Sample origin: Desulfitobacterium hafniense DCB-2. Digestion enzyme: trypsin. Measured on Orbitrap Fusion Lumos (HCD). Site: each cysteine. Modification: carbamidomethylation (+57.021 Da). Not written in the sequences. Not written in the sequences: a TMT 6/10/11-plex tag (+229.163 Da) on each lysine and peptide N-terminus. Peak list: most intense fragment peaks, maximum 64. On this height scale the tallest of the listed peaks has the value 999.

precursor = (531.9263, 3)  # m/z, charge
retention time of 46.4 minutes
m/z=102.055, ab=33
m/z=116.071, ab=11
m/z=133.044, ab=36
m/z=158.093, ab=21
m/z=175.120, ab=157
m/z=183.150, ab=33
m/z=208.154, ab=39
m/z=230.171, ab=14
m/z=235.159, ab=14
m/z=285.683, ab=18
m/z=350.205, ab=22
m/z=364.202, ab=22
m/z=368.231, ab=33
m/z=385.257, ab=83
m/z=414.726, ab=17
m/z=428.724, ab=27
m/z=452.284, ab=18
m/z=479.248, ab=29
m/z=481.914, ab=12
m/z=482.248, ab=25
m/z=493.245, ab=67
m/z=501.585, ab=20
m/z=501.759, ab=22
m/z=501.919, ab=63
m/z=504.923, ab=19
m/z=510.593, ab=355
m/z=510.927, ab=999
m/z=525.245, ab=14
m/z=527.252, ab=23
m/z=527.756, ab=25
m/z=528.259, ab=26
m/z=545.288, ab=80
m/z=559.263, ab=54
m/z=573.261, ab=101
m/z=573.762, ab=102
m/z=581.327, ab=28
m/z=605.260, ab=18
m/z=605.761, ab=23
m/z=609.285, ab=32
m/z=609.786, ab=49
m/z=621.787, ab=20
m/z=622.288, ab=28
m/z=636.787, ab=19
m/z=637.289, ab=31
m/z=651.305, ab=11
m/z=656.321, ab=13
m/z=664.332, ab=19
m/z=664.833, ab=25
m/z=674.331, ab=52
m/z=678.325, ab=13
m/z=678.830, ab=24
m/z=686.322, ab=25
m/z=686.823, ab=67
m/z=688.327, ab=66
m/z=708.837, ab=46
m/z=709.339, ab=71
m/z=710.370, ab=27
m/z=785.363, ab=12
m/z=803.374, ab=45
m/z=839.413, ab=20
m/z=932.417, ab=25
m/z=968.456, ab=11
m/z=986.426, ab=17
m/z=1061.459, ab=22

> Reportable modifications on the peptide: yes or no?
Modified: yes (oxidation on M1).

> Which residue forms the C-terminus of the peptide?
Arginine (R)

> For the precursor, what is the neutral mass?
That works out to 1592.757 Da: (m/z − 1.00728) × 3.

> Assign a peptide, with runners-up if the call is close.
M[Oxidation]REEEECPIR, very strong, 99%

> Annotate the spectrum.
immonium E: 102.06
immonium C(cam): 133.04
y1-NH3: 158.09
y1: 175.12
cleaved tag: 230.17
y3-NH3: 368.23
y3: 385.26
p-CH4SO^3+: 510.59
b6^2+: 525.25
y4-NH3: 528.26
y4: 545.29
b7^2+: 605.26
b7^2+ isotope: 605.76
y9^2+: 609.29
y5-H2O: 656.32
y5: 674.33
y6-H2O: 785.36
y6: 803.37
y7: 932.42
y8: 1061.46

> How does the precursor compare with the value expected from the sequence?
Against the calculated m/z of 531.9236, the error is +5.1 ppm.

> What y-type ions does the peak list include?
y1, y3, y4, y5, y6, y7, y8 and y9.

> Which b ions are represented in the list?
b6 and b7.